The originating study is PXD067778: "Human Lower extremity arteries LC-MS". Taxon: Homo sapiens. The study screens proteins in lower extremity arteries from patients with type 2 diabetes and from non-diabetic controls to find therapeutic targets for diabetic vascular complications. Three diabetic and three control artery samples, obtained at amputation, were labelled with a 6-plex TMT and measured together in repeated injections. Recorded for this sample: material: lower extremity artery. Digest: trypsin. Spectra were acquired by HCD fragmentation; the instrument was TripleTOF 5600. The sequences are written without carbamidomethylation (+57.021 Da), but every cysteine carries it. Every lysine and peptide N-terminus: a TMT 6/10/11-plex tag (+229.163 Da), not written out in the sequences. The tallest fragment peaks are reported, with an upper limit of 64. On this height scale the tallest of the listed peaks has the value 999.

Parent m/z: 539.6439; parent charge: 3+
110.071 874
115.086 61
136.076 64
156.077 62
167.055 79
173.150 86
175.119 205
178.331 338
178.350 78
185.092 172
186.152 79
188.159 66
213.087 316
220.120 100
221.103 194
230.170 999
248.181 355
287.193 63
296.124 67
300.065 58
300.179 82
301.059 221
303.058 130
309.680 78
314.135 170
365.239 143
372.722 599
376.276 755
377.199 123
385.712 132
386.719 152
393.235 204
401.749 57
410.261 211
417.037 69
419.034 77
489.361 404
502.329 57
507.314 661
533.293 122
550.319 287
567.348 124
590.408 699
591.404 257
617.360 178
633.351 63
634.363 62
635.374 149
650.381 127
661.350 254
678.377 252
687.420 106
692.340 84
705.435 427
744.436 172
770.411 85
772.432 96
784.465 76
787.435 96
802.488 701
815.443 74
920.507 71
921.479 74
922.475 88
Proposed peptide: YR[Deamidated]QHPDTLK (probable, 90%)
Modified residues: citrullination on R2; Mass error: +0.7 ppm; Matched intensity: 55%; Backbone bonds with an ion: 8 of 8; Precursor neutral mass: 1615.910 Da; Residues the ladder does not order: none
Ion assignments:
  110.071 immonium H
  136.076 immonium Y
  185.092 int(PD-CO)
  213.087 int(PD)
  230.170 intact tag
  287.193 y3-NH3^2
  296.124 int(PDT-H2O)
  314.135 int(PDT)
  365.239 a1
  376.276 y1
  393.235 b1
  401.749 y5^2
  489.361 y2
  533.293 b2-NH3
  550.319 b2
  590.408 y3
  650.381 a3
  661.350 b3-NH3
  678.377 b3
  687.420 y4-H2O
  705.435 y4
  802.488 y5
  815.443 b4